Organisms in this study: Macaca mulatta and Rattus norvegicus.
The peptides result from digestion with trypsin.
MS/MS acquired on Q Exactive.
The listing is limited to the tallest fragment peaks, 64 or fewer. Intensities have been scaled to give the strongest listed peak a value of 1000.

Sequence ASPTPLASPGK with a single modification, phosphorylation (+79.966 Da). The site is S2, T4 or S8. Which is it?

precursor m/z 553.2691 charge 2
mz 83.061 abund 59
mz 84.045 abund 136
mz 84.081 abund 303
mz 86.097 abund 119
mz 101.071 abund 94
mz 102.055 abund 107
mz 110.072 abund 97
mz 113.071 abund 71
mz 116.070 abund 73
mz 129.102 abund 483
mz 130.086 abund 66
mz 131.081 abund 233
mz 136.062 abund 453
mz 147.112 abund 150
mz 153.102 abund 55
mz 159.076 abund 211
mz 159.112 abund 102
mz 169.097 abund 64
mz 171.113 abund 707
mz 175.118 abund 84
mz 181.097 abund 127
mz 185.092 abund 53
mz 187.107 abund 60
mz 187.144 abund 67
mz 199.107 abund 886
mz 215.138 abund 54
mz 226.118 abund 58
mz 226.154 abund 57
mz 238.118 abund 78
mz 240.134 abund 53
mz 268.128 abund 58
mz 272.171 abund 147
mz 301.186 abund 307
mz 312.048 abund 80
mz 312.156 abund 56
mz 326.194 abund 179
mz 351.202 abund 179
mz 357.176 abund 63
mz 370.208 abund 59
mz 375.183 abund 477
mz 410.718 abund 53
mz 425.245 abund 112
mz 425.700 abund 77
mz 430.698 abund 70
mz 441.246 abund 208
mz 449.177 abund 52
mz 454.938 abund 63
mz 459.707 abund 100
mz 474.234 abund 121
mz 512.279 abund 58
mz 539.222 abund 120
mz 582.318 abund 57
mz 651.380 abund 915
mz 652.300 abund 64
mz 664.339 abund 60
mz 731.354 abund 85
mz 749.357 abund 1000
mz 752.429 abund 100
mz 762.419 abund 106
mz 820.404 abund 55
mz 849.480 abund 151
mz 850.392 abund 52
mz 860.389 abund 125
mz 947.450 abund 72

Position of the modification: S8. Written out: ASPTPLAS[Phospho]PGK. Compatible with y7++ at 375.183, y5 at 539.222 and y7 at 749.357: S8. Not compatible: T4. The modification must be on S8, not on S2, to fit b2 at 159.076, y7++ at 375.183 and y7 at 749.357.

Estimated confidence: near certain
Peak labels: {"immonium K-NH3": 84.081, "immonium L/I": 86.097, "y1-H2O": 129.102, "y1-NH3": 130.086, "a2": 131.081, "y1": 147.112, "b2": 159.076, "int PT-CO": 171.113, "int PT-H2O": 181.097, "int SP": 185.092, "y2-NH3": 187.107, "int PT": 199.107, "b3-H2O": 238.118, "y3": 301.186, "y7-H3PO4++": 326.194, "b4": 357.176, "y4-H3PO4": 370.208, "y7++": 375.183, "y9-H3PO4++": 425.245, "y5-H3PO4": 441.246, "int PLAS[Phospho]": 449.177, "y9++": 474.234, "y5": 539.222, "y7-H3PO4": 651.380, "y6": 652.300, "y7-H2O": 731.354, "y7": 749.357, "y8-H3PO4": 752.429, "y9-H3PO4": 849.480, "y9": 947.450}